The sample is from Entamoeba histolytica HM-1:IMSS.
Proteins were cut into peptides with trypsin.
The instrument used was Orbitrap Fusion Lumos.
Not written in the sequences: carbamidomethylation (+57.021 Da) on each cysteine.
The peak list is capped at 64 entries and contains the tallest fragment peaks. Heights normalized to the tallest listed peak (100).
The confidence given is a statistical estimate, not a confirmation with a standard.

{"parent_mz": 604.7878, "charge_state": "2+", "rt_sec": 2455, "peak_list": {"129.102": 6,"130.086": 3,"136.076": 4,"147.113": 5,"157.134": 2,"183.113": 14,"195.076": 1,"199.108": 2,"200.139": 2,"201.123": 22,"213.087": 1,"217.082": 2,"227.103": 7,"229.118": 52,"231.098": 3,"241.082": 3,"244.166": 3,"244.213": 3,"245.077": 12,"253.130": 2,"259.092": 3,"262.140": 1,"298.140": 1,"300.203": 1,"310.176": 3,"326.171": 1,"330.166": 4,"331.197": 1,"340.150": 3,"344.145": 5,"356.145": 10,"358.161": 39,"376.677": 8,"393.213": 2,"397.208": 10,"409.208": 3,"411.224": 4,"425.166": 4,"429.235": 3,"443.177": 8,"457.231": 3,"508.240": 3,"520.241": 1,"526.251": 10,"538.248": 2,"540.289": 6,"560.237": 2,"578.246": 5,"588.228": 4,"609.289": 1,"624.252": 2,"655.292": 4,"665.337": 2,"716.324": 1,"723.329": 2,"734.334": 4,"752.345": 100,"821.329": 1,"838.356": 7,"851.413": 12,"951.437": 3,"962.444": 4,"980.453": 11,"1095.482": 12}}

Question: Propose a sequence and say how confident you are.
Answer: LDEVPEESYK
Certainty: confident
Alternatives: none found

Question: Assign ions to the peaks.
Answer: y1 +K 147.11; y2 +Y 310.18; y3 +S 397.21; y4 +E 526.25; y5 +E 655.29; y6 +P 752.35; y6 2+ 376.68; y7 +V 851.41; y8 +E 980.45; y9 +D 1095.48; b2 +LD 229.12; b3 +E 358.16; b4 +V 457.23; y1-H2O 129.10; y1-NH3 130.09; y4-H2O 508.24; y6-H2O 734.33; y8-H2O 962.44; b3-H2O 340.15; a2 201.12; a3 330.17; a4 429.24; internal-PE-CO 199.11; internal-ES 217.08; internal-PE 227.10; internal-DE 245.08; internal-EVP 326.17; internal-DEV 344.15; internal-PEE 356.15; internal-PEES 443.18; imm Y 136.08
Likely interfering peptide: EEIDNAEFDK (2+, m/z 605.27): b2 259.09; y2 262.14; y3 409.21; y4 538.25; y5 609.29; y6 723.33; y7 838.36; y8 951.44